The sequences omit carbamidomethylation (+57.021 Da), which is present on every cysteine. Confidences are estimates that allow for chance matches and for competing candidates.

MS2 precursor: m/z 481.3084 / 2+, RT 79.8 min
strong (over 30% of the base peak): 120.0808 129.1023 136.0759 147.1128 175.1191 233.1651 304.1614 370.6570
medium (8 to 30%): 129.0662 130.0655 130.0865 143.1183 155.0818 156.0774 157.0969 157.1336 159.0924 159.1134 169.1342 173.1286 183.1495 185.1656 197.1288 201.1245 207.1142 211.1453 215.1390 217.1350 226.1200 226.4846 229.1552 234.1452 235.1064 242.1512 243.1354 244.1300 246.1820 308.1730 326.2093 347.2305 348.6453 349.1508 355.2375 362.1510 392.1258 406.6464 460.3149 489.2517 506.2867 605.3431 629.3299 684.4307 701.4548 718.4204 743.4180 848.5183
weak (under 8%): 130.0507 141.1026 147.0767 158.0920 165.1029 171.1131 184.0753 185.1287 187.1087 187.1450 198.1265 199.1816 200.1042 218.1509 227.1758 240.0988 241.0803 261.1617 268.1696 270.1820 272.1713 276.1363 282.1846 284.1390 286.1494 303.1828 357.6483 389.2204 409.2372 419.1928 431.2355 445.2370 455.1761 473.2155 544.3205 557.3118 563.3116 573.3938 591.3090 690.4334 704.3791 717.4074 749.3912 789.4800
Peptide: LFQILLSK
Estimated confidence: very high, 99%
Modifications: none | Molecular formula: C47H80N10O11 | Monoisotopic mass: 960.6008 Da | Precursor error: +1.5 ppm | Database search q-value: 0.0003 | Protein match: Armadillo repeat-containing protein 8 (SEUCBS140593_001197, A0ABP0AWJ7) | Residues: 1015-1022 | Neutral mass: 960.602 Da
Labelled peaks:
  120.08 imm F
  129.10 y1-H2O
  130.09 y1-NH3
  147.11 y1
  233.17 a2
  234.15 y2
  261.16 b2
  347.23 y3
  355.24 internal-QIL
  389.22 b3
  460.31 y4
  573.39 y5
  684.43 y6-NH3
  701.45 y6
  848.52 y7

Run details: The analysed material came from Sporothrix sp. Extracellular vesicles were isolated from two sporotrichosis agents, Sporothrix brasiliensis and Sporothrix schenckii, grown on solid medium, and their protein cargo was characterised by label-free proteomics to find shared and species-specific components. Three biological replicates per species were run, mostly in technical duplicate. Digestion: trypsin. Fragmentation: HCD; instrument: Orbitrap Exploris 480.